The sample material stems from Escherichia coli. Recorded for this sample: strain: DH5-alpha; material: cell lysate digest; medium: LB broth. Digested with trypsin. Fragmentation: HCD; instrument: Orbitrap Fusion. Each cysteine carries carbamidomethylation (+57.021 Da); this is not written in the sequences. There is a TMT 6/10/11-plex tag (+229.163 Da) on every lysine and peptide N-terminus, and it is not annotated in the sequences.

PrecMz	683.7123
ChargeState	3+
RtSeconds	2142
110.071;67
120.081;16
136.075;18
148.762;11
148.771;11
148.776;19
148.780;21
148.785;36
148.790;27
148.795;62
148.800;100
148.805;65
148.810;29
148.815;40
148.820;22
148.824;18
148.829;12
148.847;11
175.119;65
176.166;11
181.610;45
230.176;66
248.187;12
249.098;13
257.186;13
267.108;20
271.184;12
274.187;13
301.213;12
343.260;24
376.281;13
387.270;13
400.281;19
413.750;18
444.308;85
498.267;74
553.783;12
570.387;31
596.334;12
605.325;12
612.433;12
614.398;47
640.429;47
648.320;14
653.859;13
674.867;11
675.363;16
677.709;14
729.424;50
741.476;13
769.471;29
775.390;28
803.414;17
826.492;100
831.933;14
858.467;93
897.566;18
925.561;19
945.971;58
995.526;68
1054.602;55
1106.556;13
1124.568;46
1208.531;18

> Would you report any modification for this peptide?
Nope.

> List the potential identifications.
  LTPVEGVEHEDNLIVR [firm, 99%]

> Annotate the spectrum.
y1 +R = 175.119, y2 +V = 274.187, y3 +I = 387.270, y5 +NL = 614.398, y6 +D = 729.424, y7 +E = 858.467, y8 +H = 995.526, y8²⁺ = 498.267, y9 +E = 1124.568, y14²⁺ = 803.414, b1 +L = 343.260, b2 +T = 444.308, b4 +PV = 640.429, b5 +E = 769.471, b6 +G = 826.492, b7 +V = 925.561, b8 +E = 1054.602, b9²⁺ +H = 596.334, b12²⁺ +EDN = 775.390, b13²⁺ +L = 831.933, y9-H2O = 1106.556, y9-H2O²⁺ = 553.783, a4 = 612.433, a5 = 741.476, a7 = 897.566, prec-H2O³⁺ = 677.709, internal EH-H2O = 249.098, internal EH = 267.108, imm. H = 110.071

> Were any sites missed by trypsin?
There are none.

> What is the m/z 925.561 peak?
m/z: 925.561 | Ion: b7 | Description: the first 7 residues (LTPVEGV), charge 1+